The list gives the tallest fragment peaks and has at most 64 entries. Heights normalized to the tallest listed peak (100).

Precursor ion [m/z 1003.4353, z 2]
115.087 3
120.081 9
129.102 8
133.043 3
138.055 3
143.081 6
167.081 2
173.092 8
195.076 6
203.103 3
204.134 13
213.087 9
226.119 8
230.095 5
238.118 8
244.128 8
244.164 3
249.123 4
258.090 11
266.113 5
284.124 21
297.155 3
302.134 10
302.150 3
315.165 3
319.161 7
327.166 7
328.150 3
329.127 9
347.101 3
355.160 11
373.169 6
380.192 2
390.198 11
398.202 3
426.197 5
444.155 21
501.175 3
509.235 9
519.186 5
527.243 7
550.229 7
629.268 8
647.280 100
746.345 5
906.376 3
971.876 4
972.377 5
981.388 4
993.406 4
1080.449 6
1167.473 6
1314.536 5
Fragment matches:
y2 +GK 204.134
y3 +D 319.161
y4 +A 390.198
y5 +C(cam) 550.229
y6 +P 647.280
y7 +V 746.345
y8 +C(cam) 906.376
y9 +S 993.406
y10 +S 1080.449
y11 +S 1167.473
y12 +F 1314.536
b3 +ETA 302.134
b4 +A 373.169
y1-H2O 129.102
y6-H2O 629.268
b2-H2O 213.087
b3-H2O 284.124
b4-H2O 355.160
b5-H2O 426.197
b6-H2O 527.243
a2 203.103
internal-AA-CO 115.087
internal-AA 143.081
internal-TA 173.092
internal-TAA-H2O 226.119
internal-PC(cam)-CO 230.095
internal-TAA 244.128
internal-TF 249.123
internal-PC(cam) 258.090
internal-TAAA 315.165
internal-PC(cam)A 329.127
internal-C(cam)AD 347.101
internal-PC(cam)AD 444.155
internal-PC(cam)ADG 501.175
imm F 120.081
imm C(cam) 133.043
Rank 1: ETAAATFFSSSC(cam)VPC(cam)ADGK (99%)
Monoisotopic mass: 2004.8557 Da
Precursor mass error: +0.2 ppm
Order taken from the database: E1-A3, A5-F7, G18-K19

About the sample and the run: The sample is from Rattus norvegicus. Scent marks, urine or clitoral gland extracts diluted in 25 mM ammonium bicarbonate, in-solution trypsin digestion; nanoLC C18 (50 cm) 3-40% acetonitrile gradient, Q Exactive or Q Exactive HF, DDA top-10 HCD, label-free quantification. The sample: method: nanoLC-MS/MS, data-dependent acquisition, label-free. Digest: trypsin.